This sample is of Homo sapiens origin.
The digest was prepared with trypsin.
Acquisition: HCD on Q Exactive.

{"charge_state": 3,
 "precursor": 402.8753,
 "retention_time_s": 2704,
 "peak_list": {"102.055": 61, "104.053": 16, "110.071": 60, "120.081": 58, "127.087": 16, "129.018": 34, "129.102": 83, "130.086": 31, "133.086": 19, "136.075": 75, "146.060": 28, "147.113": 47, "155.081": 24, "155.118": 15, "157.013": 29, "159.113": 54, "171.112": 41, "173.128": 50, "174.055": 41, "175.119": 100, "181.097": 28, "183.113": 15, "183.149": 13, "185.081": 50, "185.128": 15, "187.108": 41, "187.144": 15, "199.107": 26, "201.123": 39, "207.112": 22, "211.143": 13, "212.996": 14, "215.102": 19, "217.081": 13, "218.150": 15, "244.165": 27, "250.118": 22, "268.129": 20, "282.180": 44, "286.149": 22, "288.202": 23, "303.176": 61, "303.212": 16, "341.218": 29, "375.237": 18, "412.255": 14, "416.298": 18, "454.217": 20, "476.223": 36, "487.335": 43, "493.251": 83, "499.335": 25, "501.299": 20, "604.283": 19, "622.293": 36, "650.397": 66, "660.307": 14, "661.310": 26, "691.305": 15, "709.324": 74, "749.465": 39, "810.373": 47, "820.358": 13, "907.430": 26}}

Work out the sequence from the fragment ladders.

The neutral mass is 1205.604 Da for the 3+ precursor at m/z 402.8753.

y series read C-terminus first; origin at water plus a proton (19.018):
y1 175.119: +156.101 = R
y2 303.176: +128.057 = Q
y3 493.251: +190.075 = W(+3.99)
y4 622.293: +129.042 = E
y5 709.324: +87.031 = S
y6 810.373: +101.049 = T
y7 907.430: +97.057 = P
Mass difference, last y ion to MH+: 299.18 = a gap consistent with L/I + W

Partial sequence: <299.18>PTSEW(kyn)QR.

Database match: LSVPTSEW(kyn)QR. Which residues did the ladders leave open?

The gap of 299.18 is LSV, calculated 299.185.
Total: 1205.604 Da calculated, 1205.604 Da from the precursor.

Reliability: 90%
Fragment assignments: 102.055 Imm-E | 173.128 a2 | 175.119 y1 | 183.113 b2-18 | 201.123 b2 | 282.180 b3-18 | 286.149 y2-17 | 303.176 y2 | 454.217 y7^2 | 476.223 y3-17 | 493.251 y3 | 604.283 y4-18 | 622.293 y4 | 709.324 y5 | 810.373 y6 | 907.430 y7